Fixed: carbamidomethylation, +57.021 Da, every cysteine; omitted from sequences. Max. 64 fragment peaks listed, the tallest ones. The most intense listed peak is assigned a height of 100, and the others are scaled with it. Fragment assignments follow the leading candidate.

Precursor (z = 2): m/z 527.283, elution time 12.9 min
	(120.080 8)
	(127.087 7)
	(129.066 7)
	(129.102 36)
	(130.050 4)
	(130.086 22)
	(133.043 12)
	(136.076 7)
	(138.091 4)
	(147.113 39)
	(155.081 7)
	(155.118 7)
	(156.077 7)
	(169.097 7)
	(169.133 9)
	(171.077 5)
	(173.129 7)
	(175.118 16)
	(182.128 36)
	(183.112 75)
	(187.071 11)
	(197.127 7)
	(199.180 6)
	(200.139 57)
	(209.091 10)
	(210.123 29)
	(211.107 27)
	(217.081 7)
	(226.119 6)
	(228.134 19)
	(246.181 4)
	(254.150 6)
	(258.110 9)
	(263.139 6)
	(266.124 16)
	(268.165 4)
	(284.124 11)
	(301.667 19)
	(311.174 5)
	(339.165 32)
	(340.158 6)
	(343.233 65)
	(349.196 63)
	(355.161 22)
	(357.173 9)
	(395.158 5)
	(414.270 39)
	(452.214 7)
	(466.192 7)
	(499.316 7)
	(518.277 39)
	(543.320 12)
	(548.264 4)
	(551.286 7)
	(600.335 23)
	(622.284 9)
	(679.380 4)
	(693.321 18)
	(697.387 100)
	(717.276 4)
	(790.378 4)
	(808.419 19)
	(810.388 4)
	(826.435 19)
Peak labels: PG-CO internal 127.087; y1-H2O+ 129.102; y1-NH3+ 130.086; y1+ 147.113; PG internal 155.081; AP internal 169.097; PV-CO internal 169.133; GE internal 187.071; PV internal 197.127; a2+ 200.139; b2-H2O+ 210.123; b2-NH3+ 211.107; b2+ 228.134; y2+ 246.181; GEA internal 258.110; APV internal 268.165; EPG internal 284.124; b3-H2O+ 339.165; y3+ 343.233; y7++ 349.196; PGEA internal 355.161; b3+ 357.173; y4+ 414.270; PGEAP internal 452.214; prec-H2O++ 518.277; y6+ 600.335; b6-H2O+ 622.284; y7-H2O+ 679.380; b7-H2O+ 693.321; y7+ 697.387; b8-H2O+ 790.378; y8-H2O+ 808.419; y8+ 826.435
Candidates:
  QVEPGEAPVK (firm, 99%)
Formula: C46H76N12O16
Theoretical neutral mass: 1052.5502 Da
Share of listed intensity explained: 70%
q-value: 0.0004
Neutral mass: 1052.551 Da
Residues the ladder does not order: Q1-V2, G5-E6

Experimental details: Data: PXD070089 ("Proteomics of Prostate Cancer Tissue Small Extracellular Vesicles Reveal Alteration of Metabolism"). The material is from Mus musculus. Proteins were digested with trypsin. The peptide ions were fragmented by HCD; the mass spectrometer was Q Exactive HF.